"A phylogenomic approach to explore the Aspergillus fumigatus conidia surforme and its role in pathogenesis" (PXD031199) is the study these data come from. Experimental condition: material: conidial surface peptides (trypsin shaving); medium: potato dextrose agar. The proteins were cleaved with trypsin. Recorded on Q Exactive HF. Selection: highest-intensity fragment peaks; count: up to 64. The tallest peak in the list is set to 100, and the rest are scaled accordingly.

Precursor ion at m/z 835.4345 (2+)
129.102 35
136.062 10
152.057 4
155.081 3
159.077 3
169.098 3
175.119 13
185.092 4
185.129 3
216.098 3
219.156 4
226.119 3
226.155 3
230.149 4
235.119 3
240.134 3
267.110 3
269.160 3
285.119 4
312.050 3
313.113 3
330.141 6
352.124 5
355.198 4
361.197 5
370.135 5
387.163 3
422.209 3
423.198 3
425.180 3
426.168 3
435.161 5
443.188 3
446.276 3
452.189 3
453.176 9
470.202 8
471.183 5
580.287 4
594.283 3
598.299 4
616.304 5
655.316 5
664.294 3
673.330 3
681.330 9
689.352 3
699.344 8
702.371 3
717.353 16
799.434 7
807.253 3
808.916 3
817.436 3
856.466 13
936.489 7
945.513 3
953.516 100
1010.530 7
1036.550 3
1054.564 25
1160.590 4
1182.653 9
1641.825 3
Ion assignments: y1 at 175.119, y4 at 446.276, y8 at 799.434, y9 at 856.466, y10 at 953.516, y11 at 1054.564, y12 at 1182.653, b2 at 159.077, b3 at 216.098, b4 at 330.141, b5 at 387.163, b7 at 616.304, b8 at 717.353, y10-NH3 at 936.489, y11-H2O at 1036.550, b4-NH3 at 313.113, b5-NH3 at 370.135, b6-H2O at 470.202, b6-NH3 at 471.183, b7-H2O at 598.299, b8-H2O at 699.344, int(PG) at 155.081, int(AL) at 185.129, int(PGA) at 226.119, int(TK) at 230.149
Ranking:
1) TGGNGTKTPGPGAQSALR (almost certain)
PTMs: none
Bond coverage: 11 of 17
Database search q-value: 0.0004
Termini: one end was not made by the enzyme
Order not shown by the fragments: T1-G2, P11-Q14, S15-L17